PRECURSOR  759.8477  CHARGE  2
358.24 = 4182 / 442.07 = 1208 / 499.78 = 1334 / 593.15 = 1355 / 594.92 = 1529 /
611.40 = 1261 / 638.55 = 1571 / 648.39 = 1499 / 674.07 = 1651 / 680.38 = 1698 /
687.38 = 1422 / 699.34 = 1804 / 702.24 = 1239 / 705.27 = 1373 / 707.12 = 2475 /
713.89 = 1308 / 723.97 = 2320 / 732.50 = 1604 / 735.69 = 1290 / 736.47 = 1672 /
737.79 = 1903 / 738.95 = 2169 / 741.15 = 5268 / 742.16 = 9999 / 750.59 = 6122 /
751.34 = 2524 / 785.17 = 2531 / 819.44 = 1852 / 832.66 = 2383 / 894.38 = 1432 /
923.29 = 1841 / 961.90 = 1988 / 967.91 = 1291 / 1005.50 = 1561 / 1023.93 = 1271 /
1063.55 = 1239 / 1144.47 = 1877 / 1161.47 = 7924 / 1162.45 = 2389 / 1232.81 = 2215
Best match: DVDDIM[Oxidation]NWGVPNK, probability 0.99
Modified residues: oxidation on M6
Formula: C65H99N17O23S
Monoisotopic mass: 1517.6820 Da
Precursor mass error: -0.8 ppm
Matched intensity: 31%
Bonds covered: 4 of 12
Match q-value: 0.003
Taxon: Ceratopteris richardii
Observed mass: 1517.681 Da
Residues the ladder does not order: D1-M6, G9-V10, P11-K13
Assigned peaks: y3 at 358.24; b6-H2O at 687.38; b6 at 705.27; parent-H2O^2+ at 750.59; b7 at 819.44; b8 at 1005.50; b10-NH3 at 1144.47; b10 at 1161.47; b10 isotope at 1162.45

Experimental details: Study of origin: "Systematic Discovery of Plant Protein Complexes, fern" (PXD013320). Species: Ceratopteris richardii. Sample details: run type: fraction series; material: frond extract; extract: native extract, size exclusion chromatography. The protease here was trypsin. These spectra were measured on Orbitrap Fusion. Fragment m/z values are accurate only to about 0.5.